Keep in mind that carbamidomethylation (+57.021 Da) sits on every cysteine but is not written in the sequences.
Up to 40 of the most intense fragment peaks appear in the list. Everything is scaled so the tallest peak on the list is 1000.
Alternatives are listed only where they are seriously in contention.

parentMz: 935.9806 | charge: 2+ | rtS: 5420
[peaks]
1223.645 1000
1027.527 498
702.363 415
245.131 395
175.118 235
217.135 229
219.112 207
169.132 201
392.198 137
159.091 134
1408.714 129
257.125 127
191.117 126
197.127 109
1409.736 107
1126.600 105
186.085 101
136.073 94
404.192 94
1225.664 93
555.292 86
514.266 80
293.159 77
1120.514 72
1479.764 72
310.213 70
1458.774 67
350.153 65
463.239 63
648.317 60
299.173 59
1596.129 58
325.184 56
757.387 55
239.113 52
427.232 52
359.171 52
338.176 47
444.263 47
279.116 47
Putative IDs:
1) LMFAGQPVPLDNWQVR (confident, 99%)
Chemical formula: C86H131N23O22S
Intensity explained: 84%
Bond coverage: 8 of 15
Protein's organism: Nitrospira moscoviensis
Neutral mass: 1869.947 Da
Residues the ladder does not order: L1-M2, G5-Q6, P9-D11, N12-V15
Fragment matches: 175.118 is y1+, 702.363 is y5+, 1027.527 is y8+, 514.266 is y8++, 1126.600 is y9+, 1223.645 is y10+, 1408.714 is y12+, 1479.764 is y13+, 245.131 is b2+, 392.198 is b3+, 463.239 is b4+, 648.317 is b6+, 555.292 is y9-NH3++, 217.135 is a2+, 169.132 is int PV-CO, 186.085 is int GQ, 191.117 is int FA-CO, 197.127 is int PV, 219.112 is int FA, 257.125 is int AGQ, 279.116 is int MF, 310.213 is int VPL, 325.184 is int QPV, 350.153 is int MFA, 404.192 is int FAGQ, 159.091 is imm(W)

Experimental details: The sample under study is from Nitrospira moscoviensis. Experimental condition: run type: fraction series; strain: M-1; genome: NZ_CP011801.1; material: cells; medium: NOB mineral salts medium with nitrite; setting: membrane bioreactor, steady state; extract: soluble protein fraction, high pH reversed-phase fractionated; fraction: high pH fraction 8. Cleaved with trypsin. Spectra were acquired on Q Exactive.